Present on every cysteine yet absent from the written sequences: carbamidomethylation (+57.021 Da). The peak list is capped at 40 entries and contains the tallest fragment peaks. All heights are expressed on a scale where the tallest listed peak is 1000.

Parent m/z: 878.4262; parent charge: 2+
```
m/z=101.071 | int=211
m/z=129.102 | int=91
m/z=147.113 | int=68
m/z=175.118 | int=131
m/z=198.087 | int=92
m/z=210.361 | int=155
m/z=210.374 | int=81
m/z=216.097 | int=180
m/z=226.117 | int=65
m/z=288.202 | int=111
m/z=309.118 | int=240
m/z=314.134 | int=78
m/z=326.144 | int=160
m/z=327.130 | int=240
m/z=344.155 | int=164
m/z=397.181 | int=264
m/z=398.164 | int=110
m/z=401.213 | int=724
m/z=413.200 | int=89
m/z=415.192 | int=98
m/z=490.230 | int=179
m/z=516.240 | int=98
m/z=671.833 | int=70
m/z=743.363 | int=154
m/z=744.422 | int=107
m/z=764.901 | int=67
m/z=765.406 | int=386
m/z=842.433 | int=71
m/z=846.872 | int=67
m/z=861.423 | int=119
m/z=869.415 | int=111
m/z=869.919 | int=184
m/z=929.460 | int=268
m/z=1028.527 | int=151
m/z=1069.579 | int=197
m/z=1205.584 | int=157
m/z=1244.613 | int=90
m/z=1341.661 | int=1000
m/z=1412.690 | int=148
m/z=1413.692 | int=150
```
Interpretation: QSQAPSEVSVNLDPER (0.99)
PTMs: none
Molecular formula: C72H118N22O29
Calculated mass: 1754.8435 Da
Matched intensity: 70%
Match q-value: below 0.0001
Source protein: Mitogen-activated protein kinase kinase kinase kinase (LOC116300773, A0A6P8IFN4)
Residues the ladder does not order: Q1-S2, S6-E7, N11-L12, P14-E15
Annotation:
a1: 101.071
y1: 175.118
b2-H2O: 198.087
b2: 216.097
int PSE: 314.134
b3-H2O: 326.144
b3-NH3: 327.130
b3: 344.155
b4-H2O: 397.181
b4-NH3: 398.164
y3: 401.213
int PSEV: 413.200
b4: 415.192
y4: 516.240
y6: 743.363
y7: 842.433
parent-H2O 2+: 869.415
parent-NH3 2+: 869.919
y8: 929.460
y9: 1028.527
y11: 1244.613
y12: 1341.661
y13: 1412.690
y13 isotope: 1413.692

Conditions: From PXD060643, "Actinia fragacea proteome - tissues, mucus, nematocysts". The analysed material came from Actinia fragacea. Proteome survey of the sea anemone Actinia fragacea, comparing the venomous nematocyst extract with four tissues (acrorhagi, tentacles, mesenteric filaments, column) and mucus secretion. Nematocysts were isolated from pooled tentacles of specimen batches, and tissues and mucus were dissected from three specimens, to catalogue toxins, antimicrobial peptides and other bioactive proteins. Recorded for this sample: material: nematocysts; extract: SDT buffer protein extract, trypsin digest. Protein digestion was performed with trypsin. Instrument | Q Exactive HF.